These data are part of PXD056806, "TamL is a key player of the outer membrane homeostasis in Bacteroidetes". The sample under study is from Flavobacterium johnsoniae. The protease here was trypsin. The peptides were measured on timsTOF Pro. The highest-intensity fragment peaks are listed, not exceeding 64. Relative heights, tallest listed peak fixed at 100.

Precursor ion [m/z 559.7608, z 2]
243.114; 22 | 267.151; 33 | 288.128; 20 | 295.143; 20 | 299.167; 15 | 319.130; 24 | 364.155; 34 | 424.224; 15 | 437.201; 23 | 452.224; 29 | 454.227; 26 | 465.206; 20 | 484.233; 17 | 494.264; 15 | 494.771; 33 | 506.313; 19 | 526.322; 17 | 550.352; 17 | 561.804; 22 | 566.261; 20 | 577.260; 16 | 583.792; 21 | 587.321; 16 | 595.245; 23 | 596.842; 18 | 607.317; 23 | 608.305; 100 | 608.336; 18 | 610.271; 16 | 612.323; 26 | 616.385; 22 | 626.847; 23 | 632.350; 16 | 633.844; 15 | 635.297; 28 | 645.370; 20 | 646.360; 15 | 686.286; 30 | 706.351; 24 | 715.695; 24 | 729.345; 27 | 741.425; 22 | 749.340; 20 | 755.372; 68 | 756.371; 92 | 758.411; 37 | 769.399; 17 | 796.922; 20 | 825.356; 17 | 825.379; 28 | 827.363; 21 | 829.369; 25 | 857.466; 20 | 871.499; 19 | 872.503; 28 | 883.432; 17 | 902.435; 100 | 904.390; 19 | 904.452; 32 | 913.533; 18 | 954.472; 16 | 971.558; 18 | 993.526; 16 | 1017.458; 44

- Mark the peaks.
  b(3) (364.155), y(4) (494.264), y(5) (608.305), y(6) (755.372), b(7)-H2O (825.356), y(7) (902.435), y(8) (1017.458)

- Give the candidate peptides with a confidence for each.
  TDFFNAFEK (0.99)

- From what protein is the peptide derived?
  Fjo24 (fjo24, Q8KRM9), residues 771 to 779; it is shared, with other genes numbering 1.

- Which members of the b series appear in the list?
  b3.

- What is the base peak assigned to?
  At m/z 902.435 the ion is y(7), which denotes the last 7 residues (FFNAFEK), charge 1+.

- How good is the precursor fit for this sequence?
  The theoretical m/z is 559.7613, which gives an error of -0.9 ppm.